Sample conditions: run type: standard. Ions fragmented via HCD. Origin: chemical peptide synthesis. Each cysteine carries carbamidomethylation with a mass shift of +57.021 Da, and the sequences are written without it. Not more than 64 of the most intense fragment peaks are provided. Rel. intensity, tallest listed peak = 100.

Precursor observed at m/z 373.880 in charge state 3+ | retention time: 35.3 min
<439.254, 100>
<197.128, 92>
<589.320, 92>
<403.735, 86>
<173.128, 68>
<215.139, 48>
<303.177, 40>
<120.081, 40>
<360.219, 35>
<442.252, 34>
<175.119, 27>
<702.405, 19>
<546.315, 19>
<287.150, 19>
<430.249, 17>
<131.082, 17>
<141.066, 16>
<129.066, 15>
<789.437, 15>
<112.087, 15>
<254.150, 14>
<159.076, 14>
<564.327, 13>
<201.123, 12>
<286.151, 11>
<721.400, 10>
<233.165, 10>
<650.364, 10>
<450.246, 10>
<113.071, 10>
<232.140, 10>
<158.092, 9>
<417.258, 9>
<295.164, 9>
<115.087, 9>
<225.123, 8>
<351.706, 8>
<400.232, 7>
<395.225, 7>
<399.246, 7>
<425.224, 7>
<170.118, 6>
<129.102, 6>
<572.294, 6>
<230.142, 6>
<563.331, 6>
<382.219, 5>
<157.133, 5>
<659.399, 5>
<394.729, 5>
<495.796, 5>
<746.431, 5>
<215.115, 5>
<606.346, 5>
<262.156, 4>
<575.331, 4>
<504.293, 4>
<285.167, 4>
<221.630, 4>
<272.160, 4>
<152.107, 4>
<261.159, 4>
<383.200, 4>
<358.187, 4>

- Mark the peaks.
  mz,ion
175.119,y1 +R
232.140,y2 +G
303.177,y3 +A
230.142,y4^2 +R
606.346,y5 +F
360.219,y6^2 +L
403.735,y7^2 +S
439.254,y8^2 +A
495.796,y9^2 +L
158.092,y1-NH3
215.115,y2-NH3
285.167,y3-H2O
286.151,y3-NH3
442.252,y4-NH3
221.630,y4-NH3^2
589.320,y5-NH3
295.164,y5-NH3^2
702.405,y6-NH3
351.706,y6-NH3^2
789.437,y7-NH3
394.729,y7-H2O^2
395.225,y7-NH3^2
430.249,y8-H2O^2
225.123,b2-H2O
215.139,a2
129.066,internal-AG
131.082,internal-AS-CO
141.066,internal-AS-H2O
159.076,internal-AS
173.128,internal-SL-CO
201.123,internal-SL
233.165,internal-LF-CO
254.150,internal-LAS-H2O
261.159,internal-LF
272.160,internal-LAS
417.258,internal-LFR
504.293,internal-SLFR
112.087,imm(R-NH3)
120.081,imm(F)

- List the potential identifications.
  ELASLFRAGR
How sure: 0.99

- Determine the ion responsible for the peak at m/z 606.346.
  m/z 606.346 represents y5, namely the last 5 residues (FRAGR), charge 1+.

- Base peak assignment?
  m/z 439.254, ion y8^2, the last 8 residues (ASLFRAGR), charge 2+.

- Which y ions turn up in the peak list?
  y1, y2, y3, y4, y5, y6, y7, y8 and y9.